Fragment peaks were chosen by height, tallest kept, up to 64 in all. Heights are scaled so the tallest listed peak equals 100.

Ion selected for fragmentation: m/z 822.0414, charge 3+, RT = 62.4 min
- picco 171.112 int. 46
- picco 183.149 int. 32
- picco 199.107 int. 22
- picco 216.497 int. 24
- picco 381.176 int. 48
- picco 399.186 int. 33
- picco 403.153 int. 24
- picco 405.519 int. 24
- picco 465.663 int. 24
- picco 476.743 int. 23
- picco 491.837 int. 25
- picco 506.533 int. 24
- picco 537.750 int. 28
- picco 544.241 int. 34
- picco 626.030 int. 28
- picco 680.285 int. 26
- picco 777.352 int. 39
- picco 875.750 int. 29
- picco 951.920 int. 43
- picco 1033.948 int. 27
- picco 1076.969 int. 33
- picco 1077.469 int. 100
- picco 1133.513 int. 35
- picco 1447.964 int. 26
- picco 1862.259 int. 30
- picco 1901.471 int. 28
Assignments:
- 777.352: y8
- 951.920: y17^2+
- 1076.969: y19^2+
- 1133.513: y20^2+
- 199.107: b2
- 171.112: a2
Possible peptides:
1. TPLSYSC(+57.02)ETRSEYIGDGAAC(+57.02)VK (confidence 60%)

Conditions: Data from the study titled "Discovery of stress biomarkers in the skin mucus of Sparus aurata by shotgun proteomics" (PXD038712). Sample source (organism): Sparus aurata. Experimental condition: material: skin mucus; treatment: hypoxia. The enzyme used for digestion was trypsin. MS/MS acquired on Q Exactive.